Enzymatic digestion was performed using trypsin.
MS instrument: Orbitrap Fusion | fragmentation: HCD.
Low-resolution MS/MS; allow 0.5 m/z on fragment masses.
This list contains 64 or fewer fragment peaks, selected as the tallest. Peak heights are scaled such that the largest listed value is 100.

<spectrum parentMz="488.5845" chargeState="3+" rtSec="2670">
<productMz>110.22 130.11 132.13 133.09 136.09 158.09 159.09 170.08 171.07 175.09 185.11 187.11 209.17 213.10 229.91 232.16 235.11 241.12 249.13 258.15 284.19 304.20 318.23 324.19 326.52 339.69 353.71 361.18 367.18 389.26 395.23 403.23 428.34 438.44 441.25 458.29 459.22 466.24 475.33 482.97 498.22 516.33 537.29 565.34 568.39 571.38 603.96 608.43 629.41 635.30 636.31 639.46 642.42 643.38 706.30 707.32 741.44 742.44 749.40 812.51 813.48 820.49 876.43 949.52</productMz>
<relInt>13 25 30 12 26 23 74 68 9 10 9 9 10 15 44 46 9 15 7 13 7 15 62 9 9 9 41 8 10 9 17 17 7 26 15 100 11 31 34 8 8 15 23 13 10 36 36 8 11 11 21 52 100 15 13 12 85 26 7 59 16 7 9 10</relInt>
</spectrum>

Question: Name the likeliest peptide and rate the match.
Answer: WAAGEHAVALPEGR
Confidence in the match: 99%
Also possible: none in contention

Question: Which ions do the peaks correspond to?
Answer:
mz,ion
110.22,imm H
158.09,y1-NH3
159.09,imm W
175.09,y1
229.91,y4++
232.16,y2
258.15,b2
361.18,y3
438.44,b9-H2O++
441.25,y4-NH3
458.29,y4
459.22,y4 isotope
475.33,y9++
482.97,precursor-H2O+++
568.39,y11++
571.38,y5
603.96,y12++
636.31,b13-H2O++
639.46,y13++
642.42,y6
643.38,y6 isotope
741.44,y7
742.44,y7 isotope
812.51,y8
813.48,y8 isotope
949.52,y9

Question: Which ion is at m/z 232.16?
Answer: The signal at m/z 232.16 is annotated y2: the last 2 residues (GR), charge 1+.